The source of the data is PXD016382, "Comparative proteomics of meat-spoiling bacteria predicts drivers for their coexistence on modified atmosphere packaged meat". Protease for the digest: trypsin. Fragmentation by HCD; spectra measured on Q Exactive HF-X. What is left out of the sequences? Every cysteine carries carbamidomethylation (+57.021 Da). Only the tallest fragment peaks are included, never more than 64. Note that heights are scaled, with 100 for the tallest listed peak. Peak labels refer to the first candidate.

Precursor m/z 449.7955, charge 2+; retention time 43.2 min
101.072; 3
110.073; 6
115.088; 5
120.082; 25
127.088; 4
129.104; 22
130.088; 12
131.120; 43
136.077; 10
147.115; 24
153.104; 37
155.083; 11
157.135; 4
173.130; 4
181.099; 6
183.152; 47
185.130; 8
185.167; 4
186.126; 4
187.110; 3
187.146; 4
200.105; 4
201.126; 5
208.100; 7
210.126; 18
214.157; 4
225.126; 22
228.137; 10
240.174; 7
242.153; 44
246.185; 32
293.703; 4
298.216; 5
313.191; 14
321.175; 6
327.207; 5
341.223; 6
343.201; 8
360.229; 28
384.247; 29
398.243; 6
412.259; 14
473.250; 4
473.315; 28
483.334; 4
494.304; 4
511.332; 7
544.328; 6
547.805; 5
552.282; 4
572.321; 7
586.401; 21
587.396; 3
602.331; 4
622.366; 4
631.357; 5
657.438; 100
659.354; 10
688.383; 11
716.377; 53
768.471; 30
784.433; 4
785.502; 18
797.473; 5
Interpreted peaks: immonium Q at 101.07, y1-H2O at 129.10, y1-NH3 at 130.09, y1 at 147.12, internal AI-CO at 157.14, internal AI at 185.13, internal QA at 200.11, a2 at 214.16, b2-NH3 at 225.13, internal IN at 228.14, b2 at 242.15, y2 at 246.19, y5++ at 293.70, internal AII at 298.22, b3 at 313.19, internal INV at 327.21, internal IIN at 341.22, y3-NH3 at 343.20, y3 at 360.23, internal AIIN at 412.26, y4 at 473.32, y5 at 586.40, y6 at 657.44, y7-NH3 at 768.47, y7 at 785.50
Call: IQAIINVK
P(correct): 0.99
Close rivals: none
Modifications: none
Chemical formula: C41H75N11O11
Monoisotopic mass: 897.5648 Da
Precursor mass error: +13.0 ppm
Explained intensity: 52%
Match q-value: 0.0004
Neutral mass: 897.576 Da
Order not shown by the fragments: none